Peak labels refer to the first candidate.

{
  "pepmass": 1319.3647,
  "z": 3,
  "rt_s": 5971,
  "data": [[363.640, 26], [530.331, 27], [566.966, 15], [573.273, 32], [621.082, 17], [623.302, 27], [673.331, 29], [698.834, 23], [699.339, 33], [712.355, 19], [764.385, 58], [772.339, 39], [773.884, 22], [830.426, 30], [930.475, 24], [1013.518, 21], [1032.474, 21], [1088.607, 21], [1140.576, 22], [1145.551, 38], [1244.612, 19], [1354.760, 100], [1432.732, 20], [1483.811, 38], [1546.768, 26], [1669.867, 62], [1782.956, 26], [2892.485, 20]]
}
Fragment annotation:
y(5) 530.331
b(10)²⁺ 573.273
b(12)²⁺ 673.331
b(14)-H2O²⁺ 764.385
b(7) 772.339
b(9) 1032.474
b(10) 1145.551
b(11) 1244.612
y(13) 1354.760
y(14) 1483.811
y(15) 1669.867
y(16) 1782.956
Possible sequences:
* RPASNMDPYIVTSLLAETTLLWEPTLEAEALAAQKL (very likely)
Mods: none
Precursor error: +1.8 ppm
Bond coverage: 10 of 35
Measured neutral mass: 3955.072 Da

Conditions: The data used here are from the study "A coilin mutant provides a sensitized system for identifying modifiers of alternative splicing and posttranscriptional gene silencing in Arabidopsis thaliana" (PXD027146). The origin of the sample is Arabidopsis thaliana. Experimental condition: strain: Col-0; material: seedlings; time: 2 weeks old. Digest: trypsin. Instrument used: Q Exactive. Fragmentation used: HCD.